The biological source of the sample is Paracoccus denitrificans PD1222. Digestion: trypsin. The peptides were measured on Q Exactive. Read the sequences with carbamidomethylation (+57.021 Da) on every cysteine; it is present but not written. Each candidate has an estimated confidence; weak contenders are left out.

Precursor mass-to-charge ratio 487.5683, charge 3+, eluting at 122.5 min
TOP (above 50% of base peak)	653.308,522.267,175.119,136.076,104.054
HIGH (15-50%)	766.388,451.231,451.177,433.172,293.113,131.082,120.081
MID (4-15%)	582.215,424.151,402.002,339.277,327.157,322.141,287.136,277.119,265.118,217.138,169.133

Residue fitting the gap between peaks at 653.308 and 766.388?
Subtraction gives 113.080, which matches the residue mass of leucine or isoleucine (L/I) (113.084).

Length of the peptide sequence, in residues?
The peptide is 12 residues long.

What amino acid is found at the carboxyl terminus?
It is arginine (R).

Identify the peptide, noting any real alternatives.
SAYEMILMAFER [high, 99%]

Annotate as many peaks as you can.
* 653.308 = y5
* 136.076 = imm. Y
* 522.267 = y4
* 104.054 = imm. M
* 175.119 = y1
* 451.231 = y3
* 766.388 = y6
* 131.082 = a2
* 293.113 = int. YE
* 120.081 = imm. F
* 433.172 = b4-H2O
* 451.177 = b4
* 424.151 = int. YEM
* 287.136 = y2-NH3
* 265.118 = int. YE-CO
* 582.215 = b5
* 277.119 = int. FE
* 327.157 = y5^2
* 322.141 = b3